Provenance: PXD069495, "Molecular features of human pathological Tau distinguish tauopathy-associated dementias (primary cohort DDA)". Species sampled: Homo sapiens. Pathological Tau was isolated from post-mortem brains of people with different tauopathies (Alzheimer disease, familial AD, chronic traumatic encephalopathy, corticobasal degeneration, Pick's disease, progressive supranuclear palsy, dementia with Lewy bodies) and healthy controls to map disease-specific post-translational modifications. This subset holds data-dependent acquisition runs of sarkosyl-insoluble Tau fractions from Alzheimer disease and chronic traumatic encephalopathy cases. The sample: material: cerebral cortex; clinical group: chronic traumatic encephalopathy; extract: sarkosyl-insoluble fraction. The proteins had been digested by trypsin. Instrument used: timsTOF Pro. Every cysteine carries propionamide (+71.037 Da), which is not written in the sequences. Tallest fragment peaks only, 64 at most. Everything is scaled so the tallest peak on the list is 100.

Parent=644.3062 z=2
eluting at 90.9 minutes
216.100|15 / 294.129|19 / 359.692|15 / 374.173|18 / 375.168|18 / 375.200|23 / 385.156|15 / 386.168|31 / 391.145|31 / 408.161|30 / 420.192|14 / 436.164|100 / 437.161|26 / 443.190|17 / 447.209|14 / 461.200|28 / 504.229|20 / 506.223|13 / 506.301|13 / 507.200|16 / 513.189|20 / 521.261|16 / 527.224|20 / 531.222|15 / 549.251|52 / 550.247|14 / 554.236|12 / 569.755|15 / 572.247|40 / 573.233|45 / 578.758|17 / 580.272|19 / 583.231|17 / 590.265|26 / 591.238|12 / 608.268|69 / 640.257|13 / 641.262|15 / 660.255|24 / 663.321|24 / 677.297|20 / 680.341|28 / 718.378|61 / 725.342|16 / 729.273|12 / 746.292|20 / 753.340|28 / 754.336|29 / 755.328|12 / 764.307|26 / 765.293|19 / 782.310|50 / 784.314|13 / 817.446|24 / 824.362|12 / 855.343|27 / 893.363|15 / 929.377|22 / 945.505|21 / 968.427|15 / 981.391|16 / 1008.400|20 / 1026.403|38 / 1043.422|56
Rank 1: STSQGFCFNIL
Probability correct: 99%
Could also be: nothing close
PTMs: only the fixed ones | Monoisotopic mass: 1286.5965 Da | Source protein: Septin-11 (SEPTIN11, Q9NVA2) | Peptide ends: one end was not made by the enzyme | Order not shown by the fragments: S1-G5
Explained peaks:
216.100|15 (none) / 294.129|19 (none) / 359.692|15 (none) / 374.173|18 (none) / 375.168|18 (none) / 375.200|23 (internal FNI) / 385.156|15 (none) / 386.168|31 (b4-H2O) / 391.145|31 (none) / 408.161|30 (none) / 420.192|14 (none) / 436.164|100 (internal CFN) / 437.161|26 (none) / 443.190|17 (b5-H2O) / 447.209|14 (none) / 461.200|28 (b5) / 504.229|20 (none) / 506.223|13 (none) / 506.301|13 (y4) / 507.200|16 (internal QGFC) / 513.189|20 (none) / 521.261|16 (none) / 527.224|20 (none) / 531.222|15 (none) / 549.251|52 (internal CFNI) / 550.247|14 (none) / 554.236|12 (none) / 569.755|15 (none) / 572.247|40 (none) / 573.233|45 (none) / 578.758|17 (none) / 580.272|19 (a6) / 583.231|17 (internal FCFN) / 590.265|26 (b6-H2O) / 591.238|12 (b6-NH3) / 608.268|69 (b6) / 640.257|13 (none) / 641.262|15 (none) / 660.255|24 (none) / 663.321|24 (y5-NH3) / 677.297|20 (none) / 680.341|28 (y5) / 718.378|61 (none) / 725.342|16 (none) / 729.273|12 (none) / 746.292|20 (none) / 753.340|28 (none) / 754.336|29 (none) / 755.328|12 (none) / 764.307|26 (b7-H2O) / 765.293|19 (b7-NH3) / 782.310|50 (b7) / 784.314|13 (none) / 817.446|24 (none) / 824.362|12 (none) / 855.343|27 (none) / 893.363|15 (none) / 929.377|22 (b8) / 945.505|21 (none) / 968.427|15 (none) / 981.391|16 (none) / 1008.400|20 (none) / 1026.403|38 (b9-NH3) / 1043.422|56 (b9)